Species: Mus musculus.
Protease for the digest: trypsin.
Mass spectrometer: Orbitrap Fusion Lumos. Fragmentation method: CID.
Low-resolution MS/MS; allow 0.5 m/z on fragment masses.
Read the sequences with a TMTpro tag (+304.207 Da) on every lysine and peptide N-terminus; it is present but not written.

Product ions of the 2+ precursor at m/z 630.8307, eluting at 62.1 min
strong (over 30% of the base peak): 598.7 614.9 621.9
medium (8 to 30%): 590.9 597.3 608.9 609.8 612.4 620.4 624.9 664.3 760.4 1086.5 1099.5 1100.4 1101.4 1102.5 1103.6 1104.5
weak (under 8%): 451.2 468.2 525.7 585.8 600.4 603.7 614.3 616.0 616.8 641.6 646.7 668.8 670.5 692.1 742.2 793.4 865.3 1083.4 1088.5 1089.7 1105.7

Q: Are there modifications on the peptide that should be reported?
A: No, there is none to report.

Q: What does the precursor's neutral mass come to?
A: The calculation (m/z − 1.00728) × 2 returns 1259.647 Da.

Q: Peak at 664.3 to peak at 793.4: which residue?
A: Gap: 129.1 | Match: glutamate (E) | Residue mass: 129.0

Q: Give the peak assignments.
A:
- y5+, 664.3
- y6+, 793.4
- b1+, 468.2
- b2+, 597.3
- b3+, 760.4
- b6+, 1086.5
- precursor-H2O++, 621.9

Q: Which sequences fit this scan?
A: YEYPTQR
How sure: probable

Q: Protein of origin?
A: Dynein axonemal assembly factor 10 (Dnaaf10, Q8BGF3), residues 289 to 295.

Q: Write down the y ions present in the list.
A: y5 and y6.

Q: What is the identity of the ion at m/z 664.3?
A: It is y5+ at m/z 664.3: the last 5 residues (YPTQR), charge 1+.

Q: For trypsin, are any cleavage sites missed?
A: No missed sites.